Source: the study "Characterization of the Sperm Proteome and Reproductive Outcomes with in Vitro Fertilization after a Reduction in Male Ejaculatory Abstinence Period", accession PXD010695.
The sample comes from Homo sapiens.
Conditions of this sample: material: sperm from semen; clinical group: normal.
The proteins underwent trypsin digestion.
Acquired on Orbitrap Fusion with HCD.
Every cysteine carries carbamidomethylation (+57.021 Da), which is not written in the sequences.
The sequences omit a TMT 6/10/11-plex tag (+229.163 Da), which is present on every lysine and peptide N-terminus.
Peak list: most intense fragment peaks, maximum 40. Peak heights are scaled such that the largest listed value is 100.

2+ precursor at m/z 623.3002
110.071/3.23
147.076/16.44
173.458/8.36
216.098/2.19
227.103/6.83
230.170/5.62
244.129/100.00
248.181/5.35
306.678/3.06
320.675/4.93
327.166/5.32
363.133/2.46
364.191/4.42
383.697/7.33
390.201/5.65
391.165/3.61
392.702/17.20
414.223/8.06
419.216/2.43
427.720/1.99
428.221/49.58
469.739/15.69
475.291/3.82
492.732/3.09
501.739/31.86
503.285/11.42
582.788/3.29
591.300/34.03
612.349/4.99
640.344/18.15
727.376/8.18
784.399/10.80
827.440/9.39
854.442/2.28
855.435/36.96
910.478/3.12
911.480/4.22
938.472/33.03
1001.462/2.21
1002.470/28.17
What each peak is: [(147.076, "y1"), (244.129, "y2"), (391.165, "y3"), (390.201, "b1"), (503.285, "b2"), (640.344, "b3"), (727.376, "b4"), (364.191, "b4(2+)"), (784.399, "b5"), (392.702, "b5(2+)"), (855.435, "b6"), (428.221, "b6(2+)"), (1002.470, "b7"), (501.739, "b7(2+)"), (227.103, "y2-NH3"), (327.166, "y3-CH4SO"), (383.697, "b5-H2O(2+)"), (419.216, "b6-H2O(2+)"), (938.472, "b7-CH4SO"), (492.732, "b7-H2O(2+)"), (475.291, "a2"), (612.349, "a3"), (827.440, "a6"), (591.300, "parent-CH4SO(2+)"), (216.098, "int(SGA)"), (363.133, "int(SGAM[+15.9949])"), (110.071, "imm H"), (230.170, "intact tag")]
Assignment: CIHSGAM[+15.9949]PQ
Reliability: very high, 99%
Mods: oxidation on M7
Elemental formula: C48[13C]4H85N14[15N]O16S2
Mass error: +1.1 ppm
Bonds covered: 8 of 8
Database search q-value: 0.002
Taxon: Homo sapiens
Cleavage: one end was not made by the enzyme
Residues the ladder does not order: none